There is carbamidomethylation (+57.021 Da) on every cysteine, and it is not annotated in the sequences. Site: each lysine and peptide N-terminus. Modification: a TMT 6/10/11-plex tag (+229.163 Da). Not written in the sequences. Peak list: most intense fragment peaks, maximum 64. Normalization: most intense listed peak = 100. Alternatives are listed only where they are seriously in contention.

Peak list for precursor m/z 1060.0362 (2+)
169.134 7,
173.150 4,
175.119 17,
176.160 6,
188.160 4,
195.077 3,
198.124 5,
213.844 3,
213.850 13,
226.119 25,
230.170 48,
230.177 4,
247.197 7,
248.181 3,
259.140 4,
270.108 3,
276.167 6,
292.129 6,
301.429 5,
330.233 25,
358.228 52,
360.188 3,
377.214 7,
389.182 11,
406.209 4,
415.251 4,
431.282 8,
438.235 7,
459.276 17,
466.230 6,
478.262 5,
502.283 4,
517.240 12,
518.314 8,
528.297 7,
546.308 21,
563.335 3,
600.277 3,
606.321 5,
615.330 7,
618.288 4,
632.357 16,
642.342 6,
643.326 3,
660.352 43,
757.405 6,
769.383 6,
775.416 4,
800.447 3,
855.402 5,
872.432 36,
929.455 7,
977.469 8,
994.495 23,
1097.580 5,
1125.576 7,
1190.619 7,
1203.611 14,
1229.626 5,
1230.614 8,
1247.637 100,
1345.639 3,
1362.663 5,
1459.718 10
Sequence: QTSNPN(deam)GPVPQYQTTTR (prob. 99%)
Elemental formula: C87[13C]4H144N25[15N]O32 | Monoisotopic mass: 2118.0545 Da | Matched intensity: 85% | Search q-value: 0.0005 | Protein match: Plakophilin-4 (Pkp4, Q68FH0) | Observed mass: 2118.058 Da | Order not fixed by the main ion series: P8-V9, P10-Q11
Explained peaks: 175.12 [y_1]; 198.12 [int PQ-28]; 226.12 [int PQ]; 230.17 [cleaved tag]; 259.14 [y_2-17]; 270.11 [int PN(deam)G]; 276.17 [y_2]; 292.13 [int QY]; 330.23 [a_1]; 358.23 [b_1]; 360.19 [y_3-17]; 377.21 [y_3]; 389.18 [int PQY]; 431.28 [a_2]; 459.28 [b_2]; 466.23 [int PN(deam)GPV]; 478.26 [y_4]; 517.24 [int PQYQ]; 518.31 [a_3]; 528.30 [b_3-18]; 546.31 [b_3]; 606.32 [y_5]; 618.29 [int PQYQT]; 632.36 [a_4]; 642.34 [b_4-18]; 643.33 [b_4-17]; 660.35 [b_4]; 757.41 [b_5]; 769.38 [y_6]; 855.40 [b_6-17]; 872.43 [b_6]; 929.46 [b_7]; 977.47 [y_8-17]; 994.50 [y_8]; 1097.58 [a_9]; 1125.58 [b_9]; 1190.62 [y_10]; 1229.63 [y_11-18]; 1230.61 [y_11-17]; 1247.64 [y_11]; 1345.64 [y_12-17]; 1362.66 [y_12]; 1459.72 [y_13]

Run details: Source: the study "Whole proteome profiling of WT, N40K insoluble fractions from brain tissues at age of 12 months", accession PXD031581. Organism: Mus musculus. Recorded for this sample: run type: fraction series; material: hippocampus; time: 12 months of age; extract: RIPA-insoluble fraction (8 M urea, 2% SDS); tmt mix: wild type and N40K transgenic; fraction: 25. enzyme=trypsin. Fragmentation: HCD; instrument: Q Exactive HF.